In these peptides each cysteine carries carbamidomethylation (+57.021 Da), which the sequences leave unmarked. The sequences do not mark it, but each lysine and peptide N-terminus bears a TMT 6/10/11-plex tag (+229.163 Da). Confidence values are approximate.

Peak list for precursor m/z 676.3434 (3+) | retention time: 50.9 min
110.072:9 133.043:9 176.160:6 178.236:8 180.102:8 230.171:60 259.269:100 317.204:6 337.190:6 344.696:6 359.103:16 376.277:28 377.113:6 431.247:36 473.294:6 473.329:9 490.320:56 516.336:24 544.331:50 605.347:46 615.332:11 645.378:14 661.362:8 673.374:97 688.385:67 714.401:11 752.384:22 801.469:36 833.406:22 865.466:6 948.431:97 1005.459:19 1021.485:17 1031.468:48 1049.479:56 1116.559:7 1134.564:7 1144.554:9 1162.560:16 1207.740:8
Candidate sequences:
1) SNIECDTLIM(+15.99)DNK	99%
Modifications: oxidation on M10
Protein match: Iron-sulfur cluster assembly protein SufB (sufB, O32162)
Residues: 371-383
Organism: Bacillus subtilis
Observed mass: 2026.008 Da
Order not shown by the fragments: none
Peak assignments:
ion	m/z
y1	376.28
y2	490.32
y3	605.35
y4	752.38
y5	865.47
b1	317.20
b2	431.25
b3	544.33
b4	673.37
b5	833.41
b6	948.43
b7	1049.48
b8	1162.56
y2-NH3	473.29
y4-CH4SO	688.39
y5-CH4SO	801.47
b7-H2O	1031.47
b8-H2O	1144.55
a3	516.34
a4	645.38
a7	1021.49
a8	1134.56
int(CDT-H2O)	359.10
int(CDT)	377.11
imm C(cam)	133.04
whole tag	230.17

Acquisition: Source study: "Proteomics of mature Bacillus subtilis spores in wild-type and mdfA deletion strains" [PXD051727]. This sample is of Bacillus subtilis PY79 origin. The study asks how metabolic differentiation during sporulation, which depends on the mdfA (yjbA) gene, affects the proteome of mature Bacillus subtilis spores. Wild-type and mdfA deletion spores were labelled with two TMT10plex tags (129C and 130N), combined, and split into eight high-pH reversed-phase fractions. The sample: strain: PY79; material: mature spores; extract: high pH reversed-phase peptide fraction; fraction: 1. The digesting enzyme was trypsin. MS used: Orbitrap Fusion.